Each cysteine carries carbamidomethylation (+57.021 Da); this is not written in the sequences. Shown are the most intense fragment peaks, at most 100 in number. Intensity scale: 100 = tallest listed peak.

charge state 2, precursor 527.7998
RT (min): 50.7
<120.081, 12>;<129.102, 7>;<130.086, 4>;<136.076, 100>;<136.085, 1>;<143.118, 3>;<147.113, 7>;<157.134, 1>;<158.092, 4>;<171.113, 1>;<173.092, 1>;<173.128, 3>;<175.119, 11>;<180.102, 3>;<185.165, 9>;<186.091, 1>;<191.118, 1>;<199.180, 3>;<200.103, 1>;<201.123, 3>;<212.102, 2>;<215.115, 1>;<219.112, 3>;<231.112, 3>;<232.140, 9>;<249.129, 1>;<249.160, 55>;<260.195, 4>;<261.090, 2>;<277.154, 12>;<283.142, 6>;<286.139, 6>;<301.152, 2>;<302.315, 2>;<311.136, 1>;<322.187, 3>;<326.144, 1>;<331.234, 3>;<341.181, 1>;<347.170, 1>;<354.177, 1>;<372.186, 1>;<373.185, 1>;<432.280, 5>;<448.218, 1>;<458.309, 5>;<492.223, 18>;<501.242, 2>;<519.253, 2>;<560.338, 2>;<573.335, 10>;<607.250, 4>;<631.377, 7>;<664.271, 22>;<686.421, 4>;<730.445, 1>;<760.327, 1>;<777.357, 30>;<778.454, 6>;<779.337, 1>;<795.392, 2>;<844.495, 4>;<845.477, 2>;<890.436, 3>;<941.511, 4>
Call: IYFAQTALK
Confidence: very strong, 99%
Mods: none
Molecular formula: C51H79N11O13
Calculated mass: 1053.5859 Da
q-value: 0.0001
Source protein: Pro-epidermal growth factor (Egf, P01132)
Species: Mus musculus
Measured neutral mass: 1053.585 Da
Order not shown by the fragments: none
Interpreted peaks:
immonium F: 120.081
y1-H2O: 129.102
y1-NH3: 130.086
immonium Y: 136.076
y1: 147.113
int(TA): 173.092
int(FA-CO): 191.118
int(AQ): 200.103
int(FA): 219.112
a2: 249.160
y2: 260.195
b2: 277.154
int(YF-CO): 283.142
int(AQT): 301.152
int(YF): 311.136
y3: 331.234
int(FAQ): 347.170
int(AQTA): 372.186
y4: 432.280
int(FAQT): 448.218
y5: 560.338
y6: 631.377
y7: 778.454
y8: 941.511
Another precursor seems to contribute: YLLGDMEGR, 2+, precursor 527.26. Ions: y1 175.119, y2 232.140, y4 492.223, y5 607.250, y6 664.271, y7 777.357, y8 890.436

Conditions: The material is from Mus musculus. The proteins underwent trypsin digestion. Tandem mass spectra were obtained on Q Exactive by means of HCD fragmentation.